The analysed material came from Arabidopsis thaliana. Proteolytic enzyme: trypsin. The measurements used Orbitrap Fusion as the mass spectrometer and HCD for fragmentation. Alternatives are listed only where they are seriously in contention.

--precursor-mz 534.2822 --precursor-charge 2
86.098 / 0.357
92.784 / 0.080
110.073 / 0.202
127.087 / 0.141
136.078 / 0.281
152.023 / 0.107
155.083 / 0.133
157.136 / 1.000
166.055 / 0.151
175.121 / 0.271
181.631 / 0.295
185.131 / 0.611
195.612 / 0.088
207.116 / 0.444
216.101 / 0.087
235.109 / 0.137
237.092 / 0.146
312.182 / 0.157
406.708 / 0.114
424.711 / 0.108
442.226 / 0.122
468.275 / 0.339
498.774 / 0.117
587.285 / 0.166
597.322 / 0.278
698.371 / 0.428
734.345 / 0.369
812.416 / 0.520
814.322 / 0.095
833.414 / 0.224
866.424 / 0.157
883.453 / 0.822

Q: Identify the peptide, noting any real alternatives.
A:
* ALANTEGVHR: firm, 99%

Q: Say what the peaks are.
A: L/I immonium (86.098) | H immonium (110.073) | a_2 (157.136) | y_1 (175.121) | b_2 (185.131) | int. NT (216.101) | y_2 (312.182) | y_7^2 (406.708) | y_8^2 (442.226) | y_4 (468.275) | y_9^2 (498.774) | y_5 (597.322) | y_6 (698.371) | y_7 (812.416) | y_8-17 (866.424) | y_8 (883.453)

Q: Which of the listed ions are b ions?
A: b2.

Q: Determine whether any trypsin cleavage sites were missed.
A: None were missed.

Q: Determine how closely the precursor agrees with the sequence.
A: m/z calculated: 534.2833. Resulting error: -2.0 ppm.

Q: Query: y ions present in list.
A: y1, y2, y4, y5, y6, y7, y8 and y9.